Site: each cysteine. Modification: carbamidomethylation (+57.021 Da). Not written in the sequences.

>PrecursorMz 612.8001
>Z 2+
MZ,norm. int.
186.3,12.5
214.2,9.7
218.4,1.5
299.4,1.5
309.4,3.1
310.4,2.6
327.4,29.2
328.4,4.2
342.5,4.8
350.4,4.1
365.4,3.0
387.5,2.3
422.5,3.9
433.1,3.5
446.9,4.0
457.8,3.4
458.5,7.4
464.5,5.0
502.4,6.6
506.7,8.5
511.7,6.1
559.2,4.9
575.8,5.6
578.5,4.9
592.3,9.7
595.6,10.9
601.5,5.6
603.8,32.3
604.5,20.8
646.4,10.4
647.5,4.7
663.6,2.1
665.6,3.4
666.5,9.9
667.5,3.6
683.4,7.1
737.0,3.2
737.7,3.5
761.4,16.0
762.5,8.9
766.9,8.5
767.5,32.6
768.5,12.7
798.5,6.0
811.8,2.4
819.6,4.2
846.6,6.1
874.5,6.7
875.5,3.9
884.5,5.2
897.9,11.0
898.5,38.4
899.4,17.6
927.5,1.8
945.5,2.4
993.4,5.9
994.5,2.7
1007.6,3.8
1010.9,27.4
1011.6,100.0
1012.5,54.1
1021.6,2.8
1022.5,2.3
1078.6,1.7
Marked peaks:
m/z 218.4: y2 +AK
m/z 365.4: y3 +F
m/z 422.5: y4 +G
m/z 666.5: y6 +DE
m/z 767.5: y7 +T
m/z 898.5: y8 +M
m/z 1011.6: y9 +L
m/z 506.7: y9++
m/z 214.2: b2 +NV
m/z 327.4: b3 +L
m/z 458.5: b4 +M
m/z 1007.6: b9
m/z 1078.6: b10 +A
m/z 309.4: b3-H2O
m/z 186.3: a2
m/z 299.4: a3
m/z 646.4: a6
m/z 603.8: p-H2O++
m/z 667.5: y6 13C
m/z 768.5: y7 13C
m/z 899.4: y8 13C
m/z 1012.5: y9 13C
Leading candidate: NVLMTDEGFAK - 99%
PTMs: none; Formula: C53H85N13O18S; Precursor error: +0.0 ppm; Cleavages seen: 8 of 10; Order taken from the database: N1-V2, D6-E7

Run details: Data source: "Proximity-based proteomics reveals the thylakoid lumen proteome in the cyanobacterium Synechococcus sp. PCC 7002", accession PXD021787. Organisms in this study: Synechococcus sp. and Picosynechococcus sp. PCC 7002. APEX2 proximity labelling was used to map the thylakoid lumen proteome of the cyanobacterium Synechococcus sp. PCC 7002. Biotinylated proteins from cells expressing lumen-targeted PsbU-APEX2 were compared with those from cells expressing cytoplasmic GFP-APEX2 (two independent samples each) by label-free proteomics. Sample details: strain: PCC 7002; material: cells; medium: A+ medium, 37 °C, continuous light; treatment: biotin-phenol 2.5 mM 30 min then H2O2 10 mM 1 min (APEX2 labelling); extract: streptavidin enrichment of biotinylated proteins, on-bead trypsin digest. Digested with trypsin. Mass spectrometer used: Q Exactive HF-X. Fragment masses are of low resolution, good to about 0.5 m/z.